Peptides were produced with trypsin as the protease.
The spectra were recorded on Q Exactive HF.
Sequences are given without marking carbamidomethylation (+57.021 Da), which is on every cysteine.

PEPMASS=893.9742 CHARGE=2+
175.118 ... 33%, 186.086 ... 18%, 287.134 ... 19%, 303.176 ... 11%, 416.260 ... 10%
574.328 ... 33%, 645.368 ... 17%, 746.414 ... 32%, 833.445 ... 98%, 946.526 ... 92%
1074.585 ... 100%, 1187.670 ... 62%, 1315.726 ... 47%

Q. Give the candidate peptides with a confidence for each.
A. GQTGQQLQLSTASALQR
Estimated confidence: high

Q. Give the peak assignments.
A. 175.118 y1 | 186.086 b2 | 287.134 b3 | 303.176 y2 | 416.260 y3 | 574.328 y5 | 645.368 y6 | 746.414 y7 | 833.445 y8 | 946.526 y9 | 1074.585 y10 | 1187.670 y11 | 1315.726 y12

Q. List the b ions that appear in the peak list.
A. b2 and b3.

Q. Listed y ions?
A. y1, y2, y3, y5, y6, y7, y8, y9, y10, y11 and y12.